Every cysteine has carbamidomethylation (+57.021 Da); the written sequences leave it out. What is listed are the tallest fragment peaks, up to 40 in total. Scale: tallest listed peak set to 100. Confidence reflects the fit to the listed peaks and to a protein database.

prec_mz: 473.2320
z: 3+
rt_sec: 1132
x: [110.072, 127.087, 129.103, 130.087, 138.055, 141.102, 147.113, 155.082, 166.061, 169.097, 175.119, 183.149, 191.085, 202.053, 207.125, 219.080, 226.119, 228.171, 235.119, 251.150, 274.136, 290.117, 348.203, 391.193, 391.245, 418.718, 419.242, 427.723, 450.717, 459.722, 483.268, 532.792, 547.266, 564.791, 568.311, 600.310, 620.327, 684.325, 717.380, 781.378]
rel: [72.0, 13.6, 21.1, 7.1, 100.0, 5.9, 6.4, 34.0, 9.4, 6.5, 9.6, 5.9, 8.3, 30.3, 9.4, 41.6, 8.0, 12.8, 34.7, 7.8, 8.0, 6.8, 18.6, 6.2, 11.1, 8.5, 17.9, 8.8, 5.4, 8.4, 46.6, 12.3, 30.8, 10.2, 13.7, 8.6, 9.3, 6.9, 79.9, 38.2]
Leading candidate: AM[+15.9949]APLHPHPAGM[+15.9949]R (99%)
Formula: C60H96N20O16S2 | Theoretical neutral mass: 1416.6755 Da | Mass error: -0.9 ppm | Matched intensity: 63% | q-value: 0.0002 | Protein: Polymerase delta-interacting protein 3 (POLDIP3, Q9BY77) | Protein positions: 156-168 | Measured neutral mass: 1416.674 Da | Order not fixed by the main ion series: A1-M2, P4-L5, P9-M12
Peak annotations: imm(H) = 110.07; b2-CH4SO+ = 155.08; y1+ = 175.12; a2+ = 191.09; b2+ = 219.08; b3-CH4SO+ = 226.12; y5++ = 274.14; b3+ = 290.12; int. PLH = 348.20; y7++ = 391.19; int. APLH = 419.24; y8-CH4SO++ = 427.72; y8++ = 459.72; y5-CH4SO+ = 483.27; y10-CH4SO++ = 532.79; y5+ = 547.27; y10++ = 564.79; y11-CH4SO++ = 568.31; y11++ = 600.31; y6-CH4SO+ = 620.33; y6+ = 684.33; y7-CH4SO+ = 717.38; y7+ = 781.38

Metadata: Species of origin: Homo sapiens. Proteolytic enzyme: trypsin. Spectra from Q Exactive Plus, fragmentation method HCD.